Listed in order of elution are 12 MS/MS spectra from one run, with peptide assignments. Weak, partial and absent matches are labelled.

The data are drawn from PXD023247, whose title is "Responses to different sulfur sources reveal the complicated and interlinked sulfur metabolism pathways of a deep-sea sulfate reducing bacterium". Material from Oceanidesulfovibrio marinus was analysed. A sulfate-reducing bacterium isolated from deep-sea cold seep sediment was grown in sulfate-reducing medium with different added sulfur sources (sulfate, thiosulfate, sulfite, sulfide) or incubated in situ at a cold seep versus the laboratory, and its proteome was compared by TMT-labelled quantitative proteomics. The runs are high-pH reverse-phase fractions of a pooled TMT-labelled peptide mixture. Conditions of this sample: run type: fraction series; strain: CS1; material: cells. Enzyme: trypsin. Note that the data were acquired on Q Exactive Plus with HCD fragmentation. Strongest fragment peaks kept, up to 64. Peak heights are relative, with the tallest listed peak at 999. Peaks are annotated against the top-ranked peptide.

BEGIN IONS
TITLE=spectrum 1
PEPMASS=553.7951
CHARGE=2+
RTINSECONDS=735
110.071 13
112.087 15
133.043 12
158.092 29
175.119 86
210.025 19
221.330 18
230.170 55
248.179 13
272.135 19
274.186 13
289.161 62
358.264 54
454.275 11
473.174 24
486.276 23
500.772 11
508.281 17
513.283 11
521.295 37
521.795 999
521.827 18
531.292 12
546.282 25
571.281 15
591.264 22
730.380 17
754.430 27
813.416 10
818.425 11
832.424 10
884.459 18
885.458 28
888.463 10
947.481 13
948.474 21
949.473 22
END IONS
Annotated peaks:
m/z 175.12: y_1 +R
m/z 289.16: y_3 +GG
m/z 730.38: y_7
m/z 818.43: b_5
m/z 158.09: y_1-NH3
m/z 272.14: y_3-NH3
m/z 754.43: b_5-CH4SO
m/z 521.80: precursor-CH4SO(2+)
m/z 112.09: immonium R-NH3
m/z 230.17: tag ion
Interpretation: (tmt)-M(ox)VNVEGGR [55%]

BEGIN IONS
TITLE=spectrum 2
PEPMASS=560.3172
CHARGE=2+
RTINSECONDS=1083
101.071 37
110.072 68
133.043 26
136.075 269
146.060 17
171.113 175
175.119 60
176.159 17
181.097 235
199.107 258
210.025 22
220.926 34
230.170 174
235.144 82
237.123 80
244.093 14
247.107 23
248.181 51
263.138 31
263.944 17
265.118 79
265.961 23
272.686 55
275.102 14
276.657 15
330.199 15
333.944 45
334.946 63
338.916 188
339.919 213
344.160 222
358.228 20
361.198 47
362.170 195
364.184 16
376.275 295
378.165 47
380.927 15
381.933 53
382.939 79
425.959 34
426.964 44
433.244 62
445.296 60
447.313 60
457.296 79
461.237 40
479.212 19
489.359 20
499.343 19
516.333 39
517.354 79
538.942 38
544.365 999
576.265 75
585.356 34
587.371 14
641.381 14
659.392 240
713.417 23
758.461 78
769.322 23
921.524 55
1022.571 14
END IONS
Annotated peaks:
m/z 376.28: y_1 +K(tmt)
m/z 447.31: y_2 +A
m/z 544.37: y_3 +P
m/z 659.39: y_4 +D
m/z 330.20: y_4(2+)
m/z 758.46: y_5 +V
m/z 921.52: y_6 +Y
m/z 1022.57: y_7 +T
m/z 199.11: b_2 +PT
m/z 362.17: b_3 +Y
m/z 461.24: b_4 +V
m/z 576.27: b_5 +D
m/z 641.38: y_4-H2O
m/z 181.10: b_2-H2O
m/z 344.16: b_3-H2O
m/z 171.11: a_2
m/z 433.24: a_4
m/z 235.14: internal-YV-CO
m/z 237.12: internal-TY-CO
m/z 247.11: internal-TY-H2O
m/z 263.14: internal-YV
m/z 265.12: internal-TY
m/z 364.18: internal-TYV
m/z 378.17: internal-YVD
m/z 479.21: internal-TYVD
m/z 136.08: immonium Y
m/z 230.17: tag ion
Interpretation: PTYVDPAK(tmt) [99%]

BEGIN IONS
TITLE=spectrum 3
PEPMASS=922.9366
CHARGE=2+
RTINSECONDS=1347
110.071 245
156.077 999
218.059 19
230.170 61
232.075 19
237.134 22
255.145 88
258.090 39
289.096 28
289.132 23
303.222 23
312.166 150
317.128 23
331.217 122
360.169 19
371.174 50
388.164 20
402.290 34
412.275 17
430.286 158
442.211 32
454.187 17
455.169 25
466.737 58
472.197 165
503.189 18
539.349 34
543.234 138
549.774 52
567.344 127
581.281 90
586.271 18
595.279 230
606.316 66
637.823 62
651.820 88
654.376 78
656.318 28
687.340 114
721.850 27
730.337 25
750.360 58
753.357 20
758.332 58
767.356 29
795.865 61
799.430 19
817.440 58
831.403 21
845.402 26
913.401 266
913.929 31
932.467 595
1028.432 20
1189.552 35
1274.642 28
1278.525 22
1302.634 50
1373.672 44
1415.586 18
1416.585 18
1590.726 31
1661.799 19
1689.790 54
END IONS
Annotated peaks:
m/z 156.08: y_1 +H
m/z 255.15: y_2 +V
m/z 312.17: y_3 +G
m/z 472.20: y_4 +C(cam)
m/z 543.23: y_5 +A
m/z 656.32: y_6 +I
m/z 913.40: y_8 +PC(cam)
m/z 1028.43: y_9 +D
m/z 1278.53: y_11 +SY
m/z 1415.59: y_12 +H
m/z 331.22: b_1 +(tmt)-T
m/z 430.29: b_2 +V
m/z 567.34: b_3 +H
m/z 654.38: b_4 +S
m/z 817.44: b_5 +Y
m/z 932.47: b_6 +D
m/z 1189.55: b_8 +PC(cam)
m/z 595.28: b_8(2+)
m/z 1302.63: b_9 +I
m/z 651.82: b_9(2+)
m/z 1373.67: b_10 +A
m/z 687.34: b_10(2+)
m/z 767.36: b_11(2+) +C(cam)
m/z 1590.73: b_12 +G
m/z 795.87: b_12(2+)
m/z 1689.79: b_13 +V
m/z 845.40: b_13(2+)
m/z 237.13: y_2-H2O
m/z 454.19: y_4-H2O
m/z 412.28: b_2-H2O
m/z 799.43: b_5-H2O
m/z 586.27: b_8-H2O(2+)
m/z 303.22: a_1
m/z 402.29: a_2
m/z 539.35: a_3
m/z 1274.64: a_9
m/z 1661.80: a_13
m/z 913.93: precursor-H2O(2+)
m/z 218.06: internal-C(cam)G
m/z 232.08: internal-AC(cam)
m/z 258.09: internal-PC(cam)
m/z 289.10: internal-AC(cam)G
m/z 317.13: internal-C(cam)GV
m/z 371.17: internal-PC(cam)I
m/z 388.16: internal-HSY
m/z 442.21: internal-PC(cam)IA
m/z 503.19: internal-HSYD
m/z 110.07: immonium H
m/z 230.17: tag ion
m/z 1416.59: y_12+i
Interpretation: (tmt)-TVHSYDPC(cam)IAC(cam)GVH [99%]

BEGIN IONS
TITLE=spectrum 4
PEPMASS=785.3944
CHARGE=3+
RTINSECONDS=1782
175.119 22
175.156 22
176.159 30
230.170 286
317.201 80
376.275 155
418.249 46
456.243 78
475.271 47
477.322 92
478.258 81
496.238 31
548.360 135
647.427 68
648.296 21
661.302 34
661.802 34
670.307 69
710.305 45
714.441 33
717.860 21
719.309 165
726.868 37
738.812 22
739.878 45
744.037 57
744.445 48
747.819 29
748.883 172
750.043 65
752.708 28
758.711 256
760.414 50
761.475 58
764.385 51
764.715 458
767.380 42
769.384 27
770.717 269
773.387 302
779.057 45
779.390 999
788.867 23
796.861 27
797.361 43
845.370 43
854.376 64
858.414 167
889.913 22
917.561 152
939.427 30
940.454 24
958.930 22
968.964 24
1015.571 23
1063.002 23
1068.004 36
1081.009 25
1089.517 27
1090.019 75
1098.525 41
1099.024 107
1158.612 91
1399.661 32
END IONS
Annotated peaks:
m/z 376.28: y_1 +K(tmt)
m/z 477.32: y_2 +T
m/z 548.36: y_3 +A
m/z 647.43: y_4 +V
m/z 761.48: y_5 +N
m/z 917.56: y_7 +GV
m/z 748.88: y_14(2+)
m/z 940.45: y_19(2+)
m/z 968.96: y_20(2+) +G
m/z 317.20: b_1 +(tmt)-S
m/z 418.25: b_2 +T
m/z 475.27: b_3 +G
m/z 858.41: b_8
m/z 744.45: y_5-NH3
m/z 739.88: y_14-H2O(2+)
m/z 779.39: precursor-H2O(3+)
m/z 230.17: tag ion
Interpretation: (tmt)-STGPGGGDGGALGADGVNVATK(tmt) + a calcium ion in place of two protons (+37.947 Da) (site open) [40%]

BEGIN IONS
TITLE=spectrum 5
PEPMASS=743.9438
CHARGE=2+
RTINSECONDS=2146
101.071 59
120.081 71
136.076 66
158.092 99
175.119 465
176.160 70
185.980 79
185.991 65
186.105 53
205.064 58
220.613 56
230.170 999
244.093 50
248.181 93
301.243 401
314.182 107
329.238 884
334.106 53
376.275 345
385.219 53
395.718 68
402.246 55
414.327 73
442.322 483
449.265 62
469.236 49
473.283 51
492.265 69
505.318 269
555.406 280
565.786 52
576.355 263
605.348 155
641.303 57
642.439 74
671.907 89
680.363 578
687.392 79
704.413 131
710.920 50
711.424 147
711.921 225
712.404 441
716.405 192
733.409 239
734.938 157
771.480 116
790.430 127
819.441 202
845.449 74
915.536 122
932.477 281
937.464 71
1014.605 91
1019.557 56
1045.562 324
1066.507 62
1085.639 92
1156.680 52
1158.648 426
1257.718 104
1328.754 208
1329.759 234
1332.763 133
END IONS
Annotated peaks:
m/z 175.12: y_1 +R
m/z 402.25: y_4 +AGV
m/z 473.28: y_5 +A
m/z 716.41: y_8 +SGV
m/z 845.45: y_9 +E
m/z 932.48: y_10 +S
m/z 1045.56: y_11 +L
m/z 1158.65: y_12 +I
m/z 329.24: b_1 +(tmt)-V
m/z 442.32: b_2 +I
m/z 555.41: b_3 +L
m/z 642.44: b_4 +S
m/z 771.48: b_5 +E
m/z 915.54: b_7 +SG
m/z 1014.61: b_8 +V
m/z 1085.64: b_9 +A
m/z 1156.68: b_10 +A
m/z 158.09: y_1-NH3
m/z 314.18: y_3-NH3
m/z 385.22: y_4-NH3
m/z 301.24: a_1
m/z 414.33: a_2
m/z 734.94: precursor-H2O(2+)
m/z 230.17: tag ion
Interpretation: (tmt)-VILSESGVAAGVR [99%]

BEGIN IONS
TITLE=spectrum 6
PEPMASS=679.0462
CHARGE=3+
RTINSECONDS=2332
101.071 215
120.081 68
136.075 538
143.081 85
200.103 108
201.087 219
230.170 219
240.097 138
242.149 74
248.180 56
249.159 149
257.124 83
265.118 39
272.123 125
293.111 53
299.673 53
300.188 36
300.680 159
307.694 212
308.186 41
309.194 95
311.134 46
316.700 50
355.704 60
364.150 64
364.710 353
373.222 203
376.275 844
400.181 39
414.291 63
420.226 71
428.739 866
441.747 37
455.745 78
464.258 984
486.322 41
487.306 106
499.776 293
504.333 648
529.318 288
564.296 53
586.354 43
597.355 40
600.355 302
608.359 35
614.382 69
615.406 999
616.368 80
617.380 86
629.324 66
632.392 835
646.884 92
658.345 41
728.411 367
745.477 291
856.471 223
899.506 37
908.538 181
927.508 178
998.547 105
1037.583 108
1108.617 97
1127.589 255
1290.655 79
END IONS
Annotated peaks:
m/z 376.28: y_1 +K(tmt)
m/z 504.33: y_2 +Q
m/z 632.39: y_3 +Q
m/z 316.70: y_3(2+)
m/z 745.48: y_4 +I
m/z 908.54: y_5 +Y
m/z 1037.58: y_6 +E
m/z 1108.62: y_7 +A
m/z 414.29: b_2 +(tmt)-AL
m/z 529.32: b_3 +D
m/z 600.36: b_4 +A
m/z 728.41: b_5 +Q
m/z 856.47: b_6 +Q
m/z 927.51: b_7 +A
m/z 998.55: b_8 +A
m/z 1127.59: b_9 +E
m/z 1290.66: b_10 +Y
m/z 486.32: y_2-H2O
m/z 487.31: y_2-NH3
m/z 614.38: y_3-H2O
m/z 308.19: y_3-NH3(2+)
m/z 143.08: internal-AA
m/z 200.10: internal-AQ
m/z 201.09: internal-AE
m/z 242.15: internal-IQ
m/z 257.12: internal-QQ
m/z 265.12: internal-EY-CO
m/z 272.12: internal-AAE
m/z 293.11: internal-EY
m/z 364.15: internal-AEY
m/z 400.18: internal-QAAE
m/z 101.07: immonium Q
m/z 136.08: immonium Y
m/z 230.17: tag ion
Interpretation: (tmt)-ALDAQQAAEYIQQK(tmt) [99%]

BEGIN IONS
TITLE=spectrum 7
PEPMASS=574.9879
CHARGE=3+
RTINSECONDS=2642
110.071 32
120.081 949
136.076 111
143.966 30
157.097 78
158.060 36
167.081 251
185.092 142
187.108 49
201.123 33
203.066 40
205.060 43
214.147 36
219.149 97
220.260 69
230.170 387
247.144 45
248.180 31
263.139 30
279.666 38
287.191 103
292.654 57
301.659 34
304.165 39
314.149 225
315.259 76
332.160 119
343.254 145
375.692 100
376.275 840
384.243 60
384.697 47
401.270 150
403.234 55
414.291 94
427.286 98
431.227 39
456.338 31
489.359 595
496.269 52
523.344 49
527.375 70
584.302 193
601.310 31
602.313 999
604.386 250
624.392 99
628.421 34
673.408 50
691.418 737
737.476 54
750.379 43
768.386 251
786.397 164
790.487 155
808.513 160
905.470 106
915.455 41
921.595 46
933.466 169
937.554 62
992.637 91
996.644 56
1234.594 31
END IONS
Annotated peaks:
m/z 376.28: y_1 +K(tmt)
m/z 489.36: y_2 +I
m/z 604.39: y_3 +D
m/z 691.42: y_4 +S
m/z 790.49: y_5 +V
m/z 937.55: y_6 +F
m/z 287.19: b_1 +(tmt)-G
m/z 384.24: b_2 +P
m/z 602.31: b_3 +W(diox)
m/z 786.40: b_5 +PS
m/z 933.47: b_6 +F
m/z 1234.59: b_9 +VSD
m/z 673.41: y_4-H2O
m/z 584.30: b_3-H2O
m/z 768.39: b_5-H2O
m/z 915.46: b_6-H2O
m/z 905.47: a_6
m/z 157.10: internal-PS-CO
m/z 167.08: internal-PS-H2O
m/z 185.09: internal-PS
m/z 187.11: internal-VS
m/z 203.07: internal-SD
m/z 219.15: internal-FV-CO
m/z 247.14: internal-FV
m/z 314.15: internal-PSF-H2O
m/z 332.16: internal-PSF
m/z 431.23: internal-PSFV
m/z 120.08: immonium F
m/z 230.17: tag ion
Interpretation: (tmt)-GPW(diox)PSFVSDIK(tmt) [90%]

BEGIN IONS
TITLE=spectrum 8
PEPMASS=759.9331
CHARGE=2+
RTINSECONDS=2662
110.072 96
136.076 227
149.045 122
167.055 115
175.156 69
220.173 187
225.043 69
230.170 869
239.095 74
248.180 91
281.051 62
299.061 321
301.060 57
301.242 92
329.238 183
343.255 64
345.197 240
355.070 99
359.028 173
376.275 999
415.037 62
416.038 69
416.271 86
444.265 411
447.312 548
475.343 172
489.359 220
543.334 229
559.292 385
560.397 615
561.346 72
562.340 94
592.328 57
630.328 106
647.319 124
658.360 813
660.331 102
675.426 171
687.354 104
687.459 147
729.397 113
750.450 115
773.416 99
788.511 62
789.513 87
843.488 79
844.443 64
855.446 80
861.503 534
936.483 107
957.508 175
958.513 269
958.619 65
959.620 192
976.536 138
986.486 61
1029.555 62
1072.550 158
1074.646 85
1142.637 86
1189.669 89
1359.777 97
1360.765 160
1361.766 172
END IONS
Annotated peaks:
m/z 376.28: y_1 +K(tmt)
m/z 447.31: y_2 +A
m/z 562.34: y_3 +D
m/z 675.43: y_4 +L
m/z 861.50: y_5 +W
m/z 976.54: y_6 +N(deam)
m/z 345.20: b_1 +(tmt)-D
m/z 444.27: b_2 +V
m/z 543.33: b_3 +V
m/z 658.36: b_4 +N(deam)
m/z 844.44: b_5 +W
m/z 1072.55: b_7 +LD
m/z 843.49: y_5-H2O
m/z 958.51: y_6-H2O
m/z 416.27: a_2
m/z 230.17: tag ion
Interpretation: (tmt)-DVVN(deam)WLDAK(tmt) [99%]

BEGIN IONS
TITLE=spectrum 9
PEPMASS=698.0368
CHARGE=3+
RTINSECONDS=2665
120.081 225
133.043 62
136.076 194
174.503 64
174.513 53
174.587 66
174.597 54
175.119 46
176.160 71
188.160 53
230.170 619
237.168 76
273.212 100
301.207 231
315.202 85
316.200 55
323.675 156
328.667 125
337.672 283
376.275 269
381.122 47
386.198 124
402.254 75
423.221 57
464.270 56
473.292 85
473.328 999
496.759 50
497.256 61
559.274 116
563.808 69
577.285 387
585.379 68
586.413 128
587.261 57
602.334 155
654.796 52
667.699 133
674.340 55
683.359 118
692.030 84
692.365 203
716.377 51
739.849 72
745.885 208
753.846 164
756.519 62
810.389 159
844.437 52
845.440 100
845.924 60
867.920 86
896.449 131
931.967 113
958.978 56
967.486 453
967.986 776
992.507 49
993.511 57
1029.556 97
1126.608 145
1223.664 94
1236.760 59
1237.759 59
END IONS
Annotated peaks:
m/z 175.12: y_1 +R
m/z 1029.56: y_9
m/z 1126.61: y_10 +P
m/z 563.81: y_10(2+)
m/z 1223.66: y_11 +P
m/z 577.29: b_3 +(tmt)-MDT
m/z 674.34: b_4 +P
m/z 559.27: b_3-H2O
m/z 692.03: precursor-NH3(3+)
m/z 230.17: tag ion
m/z 692.37: precursor-NH3(3+)+i
Interpretation: (tmt)-MDTPPPPPPVELESSLR selected as M+1 [80%]

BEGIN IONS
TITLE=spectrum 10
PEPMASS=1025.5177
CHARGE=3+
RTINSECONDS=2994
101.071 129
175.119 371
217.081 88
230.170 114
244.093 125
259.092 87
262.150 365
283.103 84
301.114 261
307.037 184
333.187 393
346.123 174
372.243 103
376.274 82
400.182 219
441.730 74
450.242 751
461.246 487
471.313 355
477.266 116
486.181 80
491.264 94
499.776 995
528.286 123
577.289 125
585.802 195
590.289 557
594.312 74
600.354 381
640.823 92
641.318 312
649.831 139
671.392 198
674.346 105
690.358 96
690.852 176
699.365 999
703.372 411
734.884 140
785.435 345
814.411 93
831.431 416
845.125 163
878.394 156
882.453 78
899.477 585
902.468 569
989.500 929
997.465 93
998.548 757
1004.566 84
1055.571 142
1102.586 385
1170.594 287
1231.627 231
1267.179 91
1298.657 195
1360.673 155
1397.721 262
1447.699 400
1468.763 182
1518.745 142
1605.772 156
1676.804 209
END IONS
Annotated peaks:
m/z 175.12: y_1 +R
m/z 262.15: y_2 +S
m/z 333.19: y_3 +A
m/z 461.25: y_4 +Q
m/z 590.29: y_5 +E
m/z 703.37: y_6 +I
m/z 831.43: y_7 +Q
m/z 902.47: y_8 +A
m/z 989.50: y_9 +S
m/z 1102.59: y_10 +L
m/z 1231.63: y_11 +E
m/z 1360.67: y_12 +E
m/z 1447.70: y_13 +S
m/z 1518.75: y_14 +A
m/z 1605.77: y_15 +S
m/z 1676.80: y_16 +A
m/z 372.24: b_2 +(tmt)-AA
m/z 471.31: b_3 +V
m/z 600.35: b_4 +E
m/z 671.39: b_5 +A
m/z 785.44: b_6 +N
m/z 899.48: b_7 +N
m/z 998.55: b_8 +V
m/z 1055.57: b_9 +G
m/z 1170.59: b_10 +D
m/z 1298.66: b_11 +Q
m/z 1397.72: b_12 +V
m/z 1468.76: b_13 +A
m/z 814.41: y_7-NH3
m/z 882.45: b_7-NH3
m/z 217.08: internal-SE
m/z 244.09: internal-DQ
m/z 259.09: internal-EE
m/z 301.11: internal-GDQ
m/z 346.12: internal-SEE
m/z 400.18: internal-VGDQ
m/z 101.07: immonium Q
m/z 230.17: tag ion
Interpretation: (tmt)-AAVEANNVGDQVASASEELSAQIEQASR selected as M+1 [99%]

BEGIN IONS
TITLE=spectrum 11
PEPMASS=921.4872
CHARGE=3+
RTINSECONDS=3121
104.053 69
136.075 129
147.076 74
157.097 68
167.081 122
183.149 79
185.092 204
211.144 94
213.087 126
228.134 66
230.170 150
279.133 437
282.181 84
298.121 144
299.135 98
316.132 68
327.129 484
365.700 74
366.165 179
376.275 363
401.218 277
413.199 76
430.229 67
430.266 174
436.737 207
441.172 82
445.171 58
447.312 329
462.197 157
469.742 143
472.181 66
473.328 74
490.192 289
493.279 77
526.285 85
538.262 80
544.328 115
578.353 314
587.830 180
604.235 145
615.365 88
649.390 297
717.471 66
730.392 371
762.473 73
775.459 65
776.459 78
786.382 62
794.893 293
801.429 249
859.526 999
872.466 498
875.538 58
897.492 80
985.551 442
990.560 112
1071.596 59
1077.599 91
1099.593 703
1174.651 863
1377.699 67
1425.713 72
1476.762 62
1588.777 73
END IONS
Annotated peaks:
m/z 376.28: y_1 +K(tmt)
m/z 447.31: y_2 +A
m/z 578.35: y_3 +M
m/z 649.39: y_4 +A
m/z 762.47: y_5 +L
m/z 859.53: y_6 +P
m/z 430.27: y_6(2+)
m/z 990.56: y_7 +M
m/z 1077.60: y_8 +S
m/z 1174.65: y_9 +P
m/z 587.83: y_9(2+)
m/z 544.33: b_4
m/z 615.37: b_5 +A
m/z 730.39: b_6 +D
m/z 801.43: b_7 +A
m/z 872.47: b_8 +A
m/z 985.55: b_9 +L
m/z 1099.59: b_10 +N
m/z 1425.71: b_13 +PN(deam)N
m/z 1588.78: b_14 +Y
m/z 1071.60: a_10
m/z 157.10: internal-PS-CO
m/z 167.08: internal-PS-H2O
m/z 183.15: internal-PL-CO
m/z 185.09: internal-PS
m/z 211.14: internal-PL
m/z 213.09: internal-PN(deam)
m/z 228.13: internal-LN
m/z 282.18: internal-PLA
m/z 298.12: internal-PSM-H2O
m/z 316.13: internal-PSM
m/z 327.13: internal-NPN(deam)
m/z 441.17: internal-NPN(deam)N
m/z 462.20: internal-NYPS
m/z 490.19: internal-PN(deam)NY
m/z 104.05: immonium M
m/z 136.08: immonium Y
m/z 230.17: tag ion
Interpretation: (tmt)-GSGIADAALNPN(deam)NYPSMPLAMAK(tmt) [40%]; else (tmt)-GSGIADAALNPNN(deam)YPSMPLAMAK(tmt) [35%]; else (tmt)-GSGIADAALNPNNYPSMPLAMAK(tmt) selected as M+1 [10%]

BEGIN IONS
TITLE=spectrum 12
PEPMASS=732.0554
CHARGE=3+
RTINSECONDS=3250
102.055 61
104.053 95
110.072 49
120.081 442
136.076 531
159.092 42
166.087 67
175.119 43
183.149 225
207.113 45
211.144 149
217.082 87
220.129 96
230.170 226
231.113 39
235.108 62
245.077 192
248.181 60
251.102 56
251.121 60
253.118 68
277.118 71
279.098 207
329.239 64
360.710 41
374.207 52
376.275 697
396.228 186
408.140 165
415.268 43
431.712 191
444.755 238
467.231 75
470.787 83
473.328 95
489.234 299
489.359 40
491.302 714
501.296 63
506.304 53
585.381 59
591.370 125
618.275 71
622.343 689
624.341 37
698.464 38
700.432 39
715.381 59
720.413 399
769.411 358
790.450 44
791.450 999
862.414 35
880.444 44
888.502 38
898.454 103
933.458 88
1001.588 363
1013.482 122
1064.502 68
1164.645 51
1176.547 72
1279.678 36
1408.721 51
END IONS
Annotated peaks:
m/z 376.28: y_1 +K(tmt)
m/z 491.30: y_2 +D
m/z 622.34: y_3 +M
m/z 769.41: y_4 +F
m/z 898.45: y_5 +E
m/z 1013.48: y_6 +D
m/z 1176.55: y_7 +Y
m/z 329.24: b_1 +(tmt)-V
m/z 591.37: b_3 +YV
m/z 720.41: b_4 +E
m/z 791.45: b_5 +A
m/z 880.44: y_5-H2O
m/z 217.08: internal-DE-CO
m/z 245.08: internal-DE
m/z 251.10: internal-YD-CO
m/z 277.12: internal-EF
m/z 279.10: internal-YD
m/z 408.14: internal-YDE
m/z 102.06: immonium E
m/z 104.05: immonium M
m/z 120.08: immonium F
m/z 136.08: immonium Y
m/z 230.17: tag ion
Interpretation: (tmt)-VYVEAP(ox)IYDEFMDK(tmt) selected as M+1 [85%]; else (tmt)-VYVEAPIYDEFM(ox)DK(tmt) selected as M+1 [5%]